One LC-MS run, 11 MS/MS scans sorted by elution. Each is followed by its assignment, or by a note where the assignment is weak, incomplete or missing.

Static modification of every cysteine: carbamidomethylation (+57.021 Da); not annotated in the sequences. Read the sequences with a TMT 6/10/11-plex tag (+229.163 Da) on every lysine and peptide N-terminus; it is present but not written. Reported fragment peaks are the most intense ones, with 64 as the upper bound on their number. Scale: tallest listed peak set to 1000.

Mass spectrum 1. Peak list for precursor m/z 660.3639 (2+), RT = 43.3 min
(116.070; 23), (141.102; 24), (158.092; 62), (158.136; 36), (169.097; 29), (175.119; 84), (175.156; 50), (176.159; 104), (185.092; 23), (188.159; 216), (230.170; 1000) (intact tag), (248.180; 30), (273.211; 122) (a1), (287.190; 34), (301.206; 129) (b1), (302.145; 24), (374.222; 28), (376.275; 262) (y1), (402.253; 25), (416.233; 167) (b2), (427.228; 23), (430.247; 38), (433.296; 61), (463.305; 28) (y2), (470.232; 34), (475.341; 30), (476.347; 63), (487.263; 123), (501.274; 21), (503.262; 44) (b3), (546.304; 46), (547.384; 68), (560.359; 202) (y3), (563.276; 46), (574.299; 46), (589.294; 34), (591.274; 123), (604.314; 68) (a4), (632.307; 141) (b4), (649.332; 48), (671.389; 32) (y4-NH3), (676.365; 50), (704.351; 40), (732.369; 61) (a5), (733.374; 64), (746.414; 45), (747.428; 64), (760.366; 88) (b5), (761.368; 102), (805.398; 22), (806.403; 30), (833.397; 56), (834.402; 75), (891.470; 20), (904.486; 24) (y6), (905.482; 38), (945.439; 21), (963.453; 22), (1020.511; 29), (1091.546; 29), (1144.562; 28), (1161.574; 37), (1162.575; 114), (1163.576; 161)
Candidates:
1. ADSEQPSK, probability 0.90
Mass error: -0.1 ppm | Measured neutral mass: 1318.713 Da

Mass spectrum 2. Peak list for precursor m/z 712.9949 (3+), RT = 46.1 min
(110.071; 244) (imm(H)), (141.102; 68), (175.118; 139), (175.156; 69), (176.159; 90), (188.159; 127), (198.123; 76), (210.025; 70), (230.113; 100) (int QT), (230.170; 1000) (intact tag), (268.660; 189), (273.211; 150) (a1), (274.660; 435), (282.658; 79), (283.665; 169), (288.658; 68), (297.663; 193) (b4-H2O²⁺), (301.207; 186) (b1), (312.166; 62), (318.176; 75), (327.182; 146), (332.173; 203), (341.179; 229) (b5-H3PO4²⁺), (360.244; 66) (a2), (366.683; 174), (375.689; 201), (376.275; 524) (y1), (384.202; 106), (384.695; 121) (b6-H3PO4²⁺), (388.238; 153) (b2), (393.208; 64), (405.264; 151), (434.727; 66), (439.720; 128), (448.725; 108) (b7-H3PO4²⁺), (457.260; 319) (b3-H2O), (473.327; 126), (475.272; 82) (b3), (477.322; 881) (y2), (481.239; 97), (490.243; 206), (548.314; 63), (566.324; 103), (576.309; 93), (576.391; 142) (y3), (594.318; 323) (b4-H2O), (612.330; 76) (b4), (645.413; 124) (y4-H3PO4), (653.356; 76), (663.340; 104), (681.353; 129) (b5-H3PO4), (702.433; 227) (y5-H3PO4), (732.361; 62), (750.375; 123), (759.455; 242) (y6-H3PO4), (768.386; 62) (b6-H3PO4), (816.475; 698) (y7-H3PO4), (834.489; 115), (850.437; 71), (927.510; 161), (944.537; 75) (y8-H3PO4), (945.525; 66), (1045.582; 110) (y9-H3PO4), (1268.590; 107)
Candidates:
1. ASSHS[Phospho]SQTQGGGS[Phospho]VTK, probability 0.90
Mass error: -1.2 ppm | Measured neutral mass: 2135.963 Da

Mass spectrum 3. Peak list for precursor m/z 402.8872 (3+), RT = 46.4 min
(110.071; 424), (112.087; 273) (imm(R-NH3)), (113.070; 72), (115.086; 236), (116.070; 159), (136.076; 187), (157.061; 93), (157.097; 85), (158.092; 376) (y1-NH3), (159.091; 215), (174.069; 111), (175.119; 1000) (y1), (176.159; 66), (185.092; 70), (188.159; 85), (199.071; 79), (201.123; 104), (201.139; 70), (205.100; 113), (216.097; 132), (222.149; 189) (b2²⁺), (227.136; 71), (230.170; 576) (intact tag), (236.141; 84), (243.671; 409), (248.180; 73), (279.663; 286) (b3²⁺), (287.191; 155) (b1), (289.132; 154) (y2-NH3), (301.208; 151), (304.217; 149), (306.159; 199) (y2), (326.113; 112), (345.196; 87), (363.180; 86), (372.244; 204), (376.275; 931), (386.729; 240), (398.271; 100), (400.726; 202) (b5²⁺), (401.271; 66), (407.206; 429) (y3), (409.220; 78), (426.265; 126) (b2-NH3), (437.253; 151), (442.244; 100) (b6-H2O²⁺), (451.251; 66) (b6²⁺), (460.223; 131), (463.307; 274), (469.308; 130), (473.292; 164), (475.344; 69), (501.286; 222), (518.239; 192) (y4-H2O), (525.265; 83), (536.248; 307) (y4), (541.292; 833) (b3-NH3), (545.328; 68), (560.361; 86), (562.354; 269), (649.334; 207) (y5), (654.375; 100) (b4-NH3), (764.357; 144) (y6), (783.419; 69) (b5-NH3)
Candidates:
1. GRDLETMR, probability 0.99
Mass error: +0.7 ppm | Measured neutral mass: 1205.640 Da

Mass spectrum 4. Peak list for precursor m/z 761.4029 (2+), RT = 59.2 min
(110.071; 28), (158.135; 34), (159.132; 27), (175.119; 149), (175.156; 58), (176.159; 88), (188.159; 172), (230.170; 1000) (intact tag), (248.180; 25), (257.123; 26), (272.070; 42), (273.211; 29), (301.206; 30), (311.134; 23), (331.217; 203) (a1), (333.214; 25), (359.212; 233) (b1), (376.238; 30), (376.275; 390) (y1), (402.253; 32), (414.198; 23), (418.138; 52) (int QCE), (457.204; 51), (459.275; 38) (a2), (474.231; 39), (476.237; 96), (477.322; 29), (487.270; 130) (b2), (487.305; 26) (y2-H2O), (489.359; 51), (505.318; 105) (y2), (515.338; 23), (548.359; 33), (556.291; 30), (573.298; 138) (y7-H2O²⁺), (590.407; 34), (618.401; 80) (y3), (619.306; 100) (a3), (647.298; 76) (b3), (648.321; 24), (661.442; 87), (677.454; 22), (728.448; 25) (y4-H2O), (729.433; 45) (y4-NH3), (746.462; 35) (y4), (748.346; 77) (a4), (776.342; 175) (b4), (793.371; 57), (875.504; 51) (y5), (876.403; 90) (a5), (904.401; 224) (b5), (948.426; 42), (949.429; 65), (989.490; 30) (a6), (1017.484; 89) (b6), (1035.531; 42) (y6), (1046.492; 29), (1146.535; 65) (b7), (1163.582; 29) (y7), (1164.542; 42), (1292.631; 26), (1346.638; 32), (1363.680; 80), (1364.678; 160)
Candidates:
1. EQCEQLEK, probability 0.99
Mass error: +0.1 ppm | Measured neutral mass: 1520.791 Da

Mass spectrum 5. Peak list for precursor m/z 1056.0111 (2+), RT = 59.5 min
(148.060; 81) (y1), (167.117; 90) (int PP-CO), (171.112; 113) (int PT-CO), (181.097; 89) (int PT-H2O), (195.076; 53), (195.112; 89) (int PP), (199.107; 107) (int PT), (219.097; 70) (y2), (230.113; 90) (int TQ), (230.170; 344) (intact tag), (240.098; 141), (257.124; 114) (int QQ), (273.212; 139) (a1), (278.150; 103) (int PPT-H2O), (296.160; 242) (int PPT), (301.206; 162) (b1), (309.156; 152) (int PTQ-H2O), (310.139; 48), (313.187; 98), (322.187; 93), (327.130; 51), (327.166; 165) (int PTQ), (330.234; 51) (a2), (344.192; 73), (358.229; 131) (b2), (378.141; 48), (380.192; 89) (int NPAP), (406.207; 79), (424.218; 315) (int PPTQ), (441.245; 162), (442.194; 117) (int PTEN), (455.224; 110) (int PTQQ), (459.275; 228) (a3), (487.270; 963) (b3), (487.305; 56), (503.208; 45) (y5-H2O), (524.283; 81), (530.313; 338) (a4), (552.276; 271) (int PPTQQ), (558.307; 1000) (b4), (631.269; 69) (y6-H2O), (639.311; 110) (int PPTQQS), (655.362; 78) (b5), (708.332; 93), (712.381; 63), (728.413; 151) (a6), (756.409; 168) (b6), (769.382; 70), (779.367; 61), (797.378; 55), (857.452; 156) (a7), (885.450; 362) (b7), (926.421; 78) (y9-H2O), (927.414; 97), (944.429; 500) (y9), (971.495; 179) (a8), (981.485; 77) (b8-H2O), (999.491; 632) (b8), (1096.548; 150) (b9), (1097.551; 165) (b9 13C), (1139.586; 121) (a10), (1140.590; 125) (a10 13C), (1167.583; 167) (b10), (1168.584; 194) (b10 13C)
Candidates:
1. AGEAPTENPAPPTQQSSAE, probability 0.99
Mass error: +2.8 ppm | Measured neutral mass: 2110.008 Da

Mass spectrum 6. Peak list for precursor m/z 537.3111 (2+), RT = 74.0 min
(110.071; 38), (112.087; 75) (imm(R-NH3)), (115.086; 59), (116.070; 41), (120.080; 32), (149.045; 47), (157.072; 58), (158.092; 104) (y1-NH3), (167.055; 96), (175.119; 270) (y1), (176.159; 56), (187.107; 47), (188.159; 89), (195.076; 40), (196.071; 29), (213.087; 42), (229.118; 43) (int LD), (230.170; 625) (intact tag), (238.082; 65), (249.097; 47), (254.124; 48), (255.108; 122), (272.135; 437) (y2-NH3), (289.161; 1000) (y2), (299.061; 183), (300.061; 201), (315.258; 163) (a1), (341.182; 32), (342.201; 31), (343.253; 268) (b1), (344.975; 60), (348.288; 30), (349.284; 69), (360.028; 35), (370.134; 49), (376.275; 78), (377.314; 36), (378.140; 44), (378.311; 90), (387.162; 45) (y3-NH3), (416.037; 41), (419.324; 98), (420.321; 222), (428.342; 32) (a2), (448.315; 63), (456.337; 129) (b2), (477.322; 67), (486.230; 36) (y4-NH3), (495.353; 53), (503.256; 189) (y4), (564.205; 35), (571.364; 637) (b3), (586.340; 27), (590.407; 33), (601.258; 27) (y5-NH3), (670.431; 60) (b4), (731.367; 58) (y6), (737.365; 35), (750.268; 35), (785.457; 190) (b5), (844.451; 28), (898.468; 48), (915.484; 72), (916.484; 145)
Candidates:
1. LLDVDNR, probability 0.99
Mass error: -0.3 ppm | Measured neutral mass: 1072.608 Da

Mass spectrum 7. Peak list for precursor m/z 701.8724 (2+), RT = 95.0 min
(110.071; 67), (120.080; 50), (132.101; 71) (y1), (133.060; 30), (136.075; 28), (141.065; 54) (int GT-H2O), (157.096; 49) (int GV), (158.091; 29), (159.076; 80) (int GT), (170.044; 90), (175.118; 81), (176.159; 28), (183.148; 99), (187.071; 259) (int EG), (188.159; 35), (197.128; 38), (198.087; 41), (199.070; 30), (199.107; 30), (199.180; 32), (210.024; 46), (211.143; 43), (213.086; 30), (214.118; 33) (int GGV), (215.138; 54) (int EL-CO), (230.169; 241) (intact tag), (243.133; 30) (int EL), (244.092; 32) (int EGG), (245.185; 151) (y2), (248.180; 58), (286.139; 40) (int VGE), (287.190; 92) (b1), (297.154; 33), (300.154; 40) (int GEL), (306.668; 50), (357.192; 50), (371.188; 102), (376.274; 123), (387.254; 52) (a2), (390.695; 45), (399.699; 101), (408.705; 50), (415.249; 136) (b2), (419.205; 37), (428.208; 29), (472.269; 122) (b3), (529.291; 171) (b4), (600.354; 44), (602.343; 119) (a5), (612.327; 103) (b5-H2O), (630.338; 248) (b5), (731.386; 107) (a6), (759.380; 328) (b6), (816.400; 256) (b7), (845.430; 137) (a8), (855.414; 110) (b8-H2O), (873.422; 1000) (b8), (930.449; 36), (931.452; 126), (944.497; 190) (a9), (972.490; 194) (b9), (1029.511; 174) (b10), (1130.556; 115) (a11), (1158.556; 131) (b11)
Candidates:
1. GQGGTEGGVGELI, probability 0.99
Mass error: -0.0 ppm | Measured neutral mass: 1401.730 Da

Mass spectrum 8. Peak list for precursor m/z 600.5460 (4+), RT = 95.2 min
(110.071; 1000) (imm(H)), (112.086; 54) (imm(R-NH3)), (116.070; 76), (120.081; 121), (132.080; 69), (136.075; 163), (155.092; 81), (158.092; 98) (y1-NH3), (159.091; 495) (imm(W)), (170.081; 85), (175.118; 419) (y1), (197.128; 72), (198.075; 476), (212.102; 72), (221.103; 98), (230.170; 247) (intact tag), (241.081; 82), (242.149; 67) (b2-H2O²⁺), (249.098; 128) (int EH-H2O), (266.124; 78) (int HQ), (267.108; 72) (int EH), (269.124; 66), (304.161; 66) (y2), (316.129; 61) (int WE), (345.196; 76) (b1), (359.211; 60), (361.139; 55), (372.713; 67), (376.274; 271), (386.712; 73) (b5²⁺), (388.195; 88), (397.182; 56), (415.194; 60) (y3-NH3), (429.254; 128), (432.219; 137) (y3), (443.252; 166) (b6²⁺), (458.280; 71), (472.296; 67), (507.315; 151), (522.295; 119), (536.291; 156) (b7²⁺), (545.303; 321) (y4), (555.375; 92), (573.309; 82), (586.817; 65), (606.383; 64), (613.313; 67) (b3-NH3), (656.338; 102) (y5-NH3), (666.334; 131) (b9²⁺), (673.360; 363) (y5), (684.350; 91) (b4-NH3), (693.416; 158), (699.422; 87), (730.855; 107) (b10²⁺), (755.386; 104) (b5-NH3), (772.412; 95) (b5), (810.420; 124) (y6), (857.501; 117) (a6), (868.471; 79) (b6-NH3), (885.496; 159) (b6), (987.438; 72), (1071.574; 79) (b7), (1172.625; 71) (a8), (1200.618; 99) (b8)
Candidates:
1. DREAALWEMEEHQLQER, probability 0.99
Mass error: +0.4 ppm | Measured neutral mass: 2398.155 Da

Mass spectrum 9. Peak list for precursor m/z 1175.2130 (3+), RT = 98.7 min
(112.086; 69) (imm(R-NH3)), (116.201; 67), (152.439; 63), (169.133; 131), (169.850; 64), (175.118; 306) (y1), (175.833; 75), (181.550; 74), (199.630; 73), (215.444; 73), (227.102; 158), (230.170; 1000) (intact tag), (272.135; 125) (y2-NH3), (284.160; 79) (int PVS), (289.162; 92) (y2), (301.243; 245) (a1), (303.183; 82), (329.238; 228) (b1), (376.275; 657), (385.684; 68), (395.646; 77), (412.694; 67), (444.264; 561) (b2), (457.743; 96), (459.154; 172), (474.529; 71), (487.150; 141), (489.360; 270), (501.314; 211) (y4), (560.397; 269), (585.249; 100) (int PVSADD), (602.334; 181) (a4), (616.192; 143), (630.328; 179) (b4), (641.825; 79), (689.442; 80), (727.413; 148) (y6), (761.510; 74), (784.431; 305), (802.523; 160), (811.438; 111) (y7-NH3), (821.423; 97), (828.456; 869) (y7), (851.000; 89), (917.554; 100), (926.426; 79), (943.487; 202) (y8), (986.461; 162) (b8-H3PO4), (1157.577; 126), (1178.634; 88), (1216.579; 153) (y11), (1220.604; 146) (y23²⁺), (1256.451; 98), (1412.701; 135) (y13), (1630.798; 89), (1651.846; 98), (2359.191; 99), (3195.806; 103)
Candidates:
1. VDGET[Phospho]ASDSESRAESAPLPVSADDTPEVLNR, probability 0.50
2. VDGETAS[Phospho]DSESRAESAPLPVSADDTPEVLNR, probability 0.40
3. none of these, probability 0.10
These differ only in where the modification sits.
Measured neutral mass: 3522.617 Da

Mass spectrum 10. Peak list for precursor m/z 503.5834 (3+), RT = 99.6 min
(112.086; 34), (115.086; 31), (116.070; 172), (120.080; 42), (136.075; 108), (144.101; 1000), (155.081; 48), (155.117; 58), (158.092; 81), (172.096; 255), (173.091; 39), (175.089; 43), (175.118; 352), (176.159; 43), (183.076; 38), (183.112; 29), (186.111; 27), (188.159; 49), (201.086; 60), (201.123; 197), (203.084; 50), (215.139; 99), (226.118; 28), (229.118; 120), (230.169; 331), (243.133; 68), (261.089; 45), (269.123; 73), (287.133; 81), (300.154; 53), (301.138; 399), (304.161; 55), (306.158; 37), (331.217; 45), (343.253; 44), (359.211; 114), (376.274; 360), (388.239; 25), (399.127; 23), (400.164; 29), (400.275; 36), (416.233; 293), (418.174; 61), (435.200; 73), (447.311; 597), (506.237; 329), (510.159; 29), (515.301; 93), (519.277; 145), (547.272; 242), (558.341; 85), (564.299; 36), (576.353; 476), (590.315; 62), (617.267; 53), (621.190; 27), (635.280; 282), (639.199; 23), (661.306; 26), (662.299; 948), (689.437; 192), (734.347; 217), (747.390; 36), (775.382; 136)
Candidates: unassigned
Measured neutral mass: 1507.728 Da

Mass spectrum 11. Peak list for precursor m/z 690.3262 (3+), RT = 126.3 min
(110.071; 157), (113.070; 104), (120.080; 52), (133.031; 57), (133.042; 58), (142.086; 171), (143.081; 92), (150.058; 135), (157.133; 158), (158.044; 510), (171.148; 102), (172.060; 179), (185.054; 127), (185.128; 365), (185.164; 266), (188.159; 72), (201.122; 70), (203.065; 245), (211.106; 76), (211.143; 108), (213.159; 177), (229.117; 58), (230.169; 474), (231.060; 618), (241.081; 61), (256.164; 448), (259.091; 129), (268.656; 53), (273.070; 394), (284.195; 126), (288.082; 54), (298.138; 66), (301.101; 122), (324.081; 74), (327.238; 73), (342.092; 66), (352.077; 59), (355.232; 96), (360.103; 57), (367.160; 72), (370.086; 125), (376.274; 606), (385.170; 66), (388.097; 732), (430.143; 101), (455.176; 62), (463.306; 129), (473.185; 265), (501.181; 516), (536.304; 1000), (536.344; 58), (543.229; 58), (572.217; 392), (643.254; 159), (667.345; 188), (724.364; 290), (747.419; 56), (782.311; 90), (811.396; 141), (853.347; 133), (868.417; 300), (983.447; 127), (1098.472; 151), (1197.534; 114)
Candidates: no confident match
Measured neutral mass: 2067.957 Da

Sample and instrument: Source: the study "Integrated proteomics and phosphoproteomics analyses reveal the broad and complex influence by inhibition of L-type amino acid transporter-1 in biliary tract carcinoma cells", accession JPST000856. The sample was prepared from Homo sapiens. Recorded for this sample: strain: KKU-213; material: biliary tract cancer cells; extract: whole proteome. Digestion protease: trypsin. These spectra were measured on Q Exactive.